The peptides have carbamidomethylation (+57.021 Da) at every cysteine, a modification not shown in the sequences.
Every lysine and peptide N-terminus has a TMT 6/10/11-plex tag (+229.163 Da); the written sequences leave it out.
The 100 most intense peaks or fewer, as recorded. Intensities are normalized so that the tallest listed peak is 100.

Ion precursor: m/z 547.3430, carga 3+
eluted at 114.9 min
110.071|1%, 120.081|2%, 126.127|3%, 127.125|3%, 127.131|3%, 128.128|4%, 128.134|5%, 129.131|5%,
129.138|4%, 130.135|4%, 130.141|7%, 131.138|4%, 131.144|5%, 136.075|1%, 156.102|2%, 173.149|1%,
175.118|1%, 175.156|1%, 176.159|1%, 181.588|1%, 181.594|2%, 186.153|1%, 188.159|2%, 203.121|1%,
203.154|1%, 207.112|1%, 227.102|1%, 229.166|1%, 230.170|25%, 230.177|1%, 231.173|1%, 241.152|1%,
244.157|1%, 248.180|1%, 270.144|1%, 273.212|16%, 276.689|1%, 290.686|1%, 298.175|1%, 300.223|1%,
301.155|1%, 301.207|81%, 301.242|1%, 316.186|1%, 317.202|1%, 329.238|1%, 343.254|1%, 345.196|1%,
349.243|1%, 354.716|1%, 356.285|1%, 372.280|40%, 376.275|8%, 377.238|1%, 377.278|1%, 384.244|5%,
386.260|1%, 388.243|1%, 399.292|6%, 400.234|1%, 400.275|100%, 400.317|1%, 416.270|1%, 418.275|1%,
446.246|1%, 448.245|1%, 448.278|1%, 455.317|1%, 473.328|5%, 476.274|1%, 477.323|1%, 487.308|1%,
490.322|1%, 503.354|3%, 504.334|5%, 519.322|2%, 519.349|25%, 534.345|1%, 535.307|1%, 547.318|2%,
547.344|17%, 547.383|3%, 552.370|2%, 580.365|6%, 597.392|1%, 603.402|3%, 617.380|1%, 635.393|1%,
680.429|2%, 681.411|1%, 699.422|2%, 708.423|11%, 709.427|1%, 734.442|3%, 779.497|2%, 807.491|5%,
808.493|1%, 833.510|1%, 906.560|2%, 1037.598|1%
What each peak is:
y1 +K: 376.275
y2 +Q: 504.334
y3 +V: 603.402
y4 +M: 734.442
y5 +V: 833.510
b2 +PG: 384.244
b4 +PV: 580.365
b5 +Q: 708.423
b6 +V: 807.491
b7 +V: 906.560
b8 +M: 1037.598
y2-NH3: 487.308
y2-NH3++: 244.157
a4: 552.370
a5: 680.429
a6: 779.497
whole tag: 230.170
reporter ion: 126.127
reporter ion: 127.125
reporter ion: 127.131
reporter ion: 128.128
reporter ion: 128.134
reporter ion: 129.131
reporter ion: 129.138
reporter ion: 130.135
reporter ion: 130.141
reporter ion: 131.138
reporter ion: 131.144
whole tag iso1: 231.173
y1 iso1: 377.278
b5 iso1: 709.427
b6 iso1: 808.493
Peptide call: PGPVQVVMVQK (strong)
Theoretical neutral mass: 1638.9897 Da
Explained intensity: 27%
Cleavages seen: 8 of 10
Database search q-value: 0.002
From protein: Atlastin GTPase 3 (ATL3, A0A0B8RTX1)
Observed mass: 1639.007 Da

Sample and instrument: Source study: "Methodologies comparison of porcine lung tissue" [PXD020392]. The material is from Sus scrofa domesticus. The sample: material: lung tissue; tmt mix: control and hydrogen sulfide inhalation lung samples; fraction: fraction 4. Digestion was done with trypsin. The mass spectrometer used was Orbitrap Fusion Lumos, with HCD as the fragmentation method.